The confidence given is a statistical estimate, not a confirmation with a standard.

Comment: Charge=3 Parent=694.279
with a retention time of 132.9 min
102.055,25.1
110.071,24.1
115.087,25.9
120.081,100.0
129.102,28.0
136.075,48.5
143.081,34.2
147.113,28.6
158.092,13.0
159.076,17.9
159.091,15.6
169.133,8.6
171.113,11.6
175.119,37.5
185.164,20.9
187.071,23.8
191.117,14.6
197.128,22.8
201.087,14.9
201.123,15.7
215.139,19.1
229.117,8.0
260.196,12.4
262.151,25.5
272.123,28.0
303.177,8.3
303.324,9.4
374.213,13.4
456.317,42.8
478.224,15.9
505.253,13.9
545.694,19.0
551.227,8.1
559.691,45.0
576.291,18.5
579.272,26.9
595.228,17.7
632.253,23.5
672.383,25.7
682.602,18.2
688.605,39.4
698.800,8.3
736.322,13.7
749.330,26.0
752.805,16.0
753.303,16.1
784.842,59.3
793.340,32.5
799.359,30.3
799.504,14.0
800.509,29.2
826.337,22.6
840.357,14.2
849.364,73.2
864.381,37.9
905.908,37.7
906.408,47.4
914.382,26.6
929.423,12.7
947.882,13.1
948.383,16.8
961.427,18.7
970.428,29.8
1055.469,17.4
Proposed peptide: GENEFGVMSEVAGC(cam)AMAGAR plus a calcium ion in place of two protons (+37.947 Da), site not determined
Confidence: good, 90%
Precursor neutral mass: 2079.815 Da
Peak identities: imm(E) at 102.055, imm(F) at 120.081, y1-NH3 at 158.092, a2 at 159.076, y1 at 175.119, b2 at 187.071, y3 at 303.177, y4 at 374.213, y5 at 505.253, y6 at 576.291, y18+++ at 632.253, prec-NH3+++ at 688.605, y7 at 736.322, y15++ at 752.805, y15++ iso1 at 753.303, y8 at 793.340, y16++ at 826.337, y9 at 864.381, y18++ at 947.882, y18++ iso1 at 948.383

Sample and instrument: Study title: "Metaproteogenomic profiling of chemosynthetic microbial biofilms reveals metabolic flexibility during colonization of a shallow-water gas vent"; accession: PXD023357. The sample: organism: microbial mat metagenome (Epsilon- and Gammaproteobacteria); material: filamentous microbial biofilm; setting: shallow-water marine gas vent, about 3 m depth; extract: total protein, Laemmli buffer and urea, in-gel trypsin digest; method: label-free nanoLC-MS/MS, C18, Q Exactive HF, data-dependent acquisition. Enzyme: trypsin.